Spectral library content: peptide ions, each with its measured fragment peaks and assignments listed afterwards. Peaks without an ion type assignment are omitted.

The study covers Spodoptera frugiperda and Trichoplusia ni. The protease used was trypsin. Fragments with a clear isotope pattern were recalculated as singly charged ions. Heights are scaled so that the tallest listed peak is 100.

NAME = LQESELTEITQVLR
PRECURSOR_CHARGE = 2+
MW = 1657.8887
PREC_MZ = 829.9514
mass/charge  intensity %  label
175.119  5  y1+
225.123  14  b2-NH3+
242.150  35  b2+
258.109  5  QE internal
288.203  6  y2+
371.189  4  b3+
387.273  4  y3+
515.332  4  y4+
616.379  17  y5+
729.462  22  y6+
858.508  29  y7+
959.555  82  y8+
1072.637  48  y9+
1201.677  23  y10+
1288.716  38  y11+
1399.742  13  y12-H2O+
1417.755  100  y12+
How sure: confident, 99%

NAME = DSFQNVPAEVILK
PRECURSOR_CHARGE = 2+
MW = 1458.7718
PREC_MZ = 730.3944
mass/charge  intensity %  label
120.081  37  imm. F
147.113  6  y1+
260.197  5  y2+
298.142  11  PAE internal
332.124  11  b3-H2O+
373.283  8  y3+
397.208  23  VPAE internal
472.351  5  y4+
510.294  20  PAEVI internal
592.236  6  b5+
623.374  5  PAEVIL internal
691.301  11  b6+
769.483  100  y7+
868.555  21  y8+
982.594  33  y9+
1093.618  7  y10-NH3+
1110.648  6  y10+
How sure: confident, 99%

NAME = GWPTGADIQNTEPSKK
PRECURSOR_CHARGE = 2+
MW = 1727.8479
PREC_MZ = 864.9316
mass/charge  intensity %  label
129.103  3  y1-H2O+
171.113  5  PT-CO internal
199.108  6  PT internal
216.114  9  a2+
238.118  2  PTG-H2O internal
244.109  11  b2+
256.129  2  PTG internal
275.209  2  y2+
313.188  7  PSK internal
327.168  3  PTGA internal
442.194  11  NTEP internal
459.293  25  y4+
555.280  3  PTGADI internal
588.335  3  y5+
689.385  4  y6+
803.426  9  y7+
913.482  2  y8-H2O+
914.466  6  y8-NH3+
931.485  13  y8+
1044.571  14  y9+
1141.578  2  y10-H2O+
1159.594  15  y10+
1230.637  7  y11+
1287.657  34  y12+
1370.691  3  y13-H2O+
1388.706  28  y13+
1467.738  13  y14-H2O+
1485.756  100  y14+
How sure: confident, 99%

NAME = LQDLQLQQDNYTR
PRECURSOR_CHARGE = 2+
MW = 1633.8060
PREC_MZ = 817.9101
mass/charge  intensity %  label
136.076  14  imm. Y
175.120  4  y1+
214.155  4  a2+
225.124  15  b2-NH3+
242.150  37  b2+
244.092  9  QD internal
276.166  6  y2+
357.177  77  b3+
442.269  6  a4+
470.262  9  b4+
553.274  23  y4+
668.299  18  y5+
796.361  36  y6+
924.416  76  y7+
1020.479  6  y8-NH3+
1037.505  99  y8+
1148.543  16  y9-NH3+
1165.562  68  y9+
1278.650  41  y10+
1376.639  5  y11-NH3+
1393.669  100  y11+
How sure: confident, 99%